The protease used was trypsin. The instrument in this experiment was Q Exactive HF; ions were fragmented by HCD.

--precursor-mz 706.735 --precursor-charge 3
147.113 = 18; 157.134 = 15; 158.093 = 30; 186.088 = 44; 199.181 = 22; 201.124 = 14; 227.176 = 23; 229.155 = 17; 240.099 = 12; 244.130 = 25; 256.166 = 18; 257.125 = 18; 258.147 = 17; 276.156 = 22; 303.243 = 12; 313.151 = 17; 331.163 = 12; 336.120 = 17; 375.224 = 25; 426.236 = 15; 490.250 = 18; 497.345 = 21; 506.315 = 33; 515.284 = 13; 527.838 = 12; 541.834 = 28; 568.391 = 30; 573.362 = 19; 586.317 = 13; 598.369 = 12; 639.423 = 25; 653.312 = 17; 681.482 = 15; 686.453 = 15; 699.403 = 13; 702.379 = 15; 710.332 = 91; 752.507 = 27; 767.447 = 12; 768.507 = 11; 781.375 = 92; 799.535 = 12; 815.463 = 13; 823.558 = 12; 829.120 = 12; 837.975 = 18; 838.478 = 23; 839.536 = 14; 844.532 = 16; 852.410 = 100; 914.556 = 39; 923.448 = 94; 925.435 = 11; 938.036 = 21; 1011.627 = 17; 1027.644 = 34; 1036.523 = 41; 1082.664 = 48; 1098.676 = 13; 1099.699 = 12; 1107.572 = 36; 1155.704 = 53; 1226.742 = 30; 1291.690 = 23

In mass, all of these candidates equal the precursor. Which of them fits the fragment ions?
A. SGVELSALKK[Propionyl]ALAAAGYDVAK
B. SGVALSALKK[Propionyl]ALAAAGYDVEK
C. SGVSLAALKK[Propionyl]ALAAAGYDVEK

The answer is C, SGVSLAALKK[Propionyl]ALAAAGYDVEK. Match counts for b and y ions: 3 for A, 22 for B and 24 for C.

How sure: fairly confident, 90%
Peaks accounted for: y1 147.113 | y2 276.156 | y3 375.224 | y4 490.250 | y5 653.312 | y6 710.332 | y7 781.375 | y8 852.410 | y9 923.448 | y10 1036.523 | y11 1107.572 | y12 1291.690 | y16++ 837.975 | y18++ 938.036 | b3 244.130 | b4 331.163 | b6 515.284 | b7 586.317 | b8 699.403 | b10 1011.627 | b10++ 506.315 | b11 1082.664 | b11++ 541.834 | b12++ 598.369 | y2-H2O 258.147 | b4-H2O 313.151 | b5-H2O 426.236 | internal-SL 201.124 | internal-K[Propionyl]A 256.166 | internal-GYD 336.120 | internal-ALKK[Propionyl] 497.345 | y16++ iso1 838.478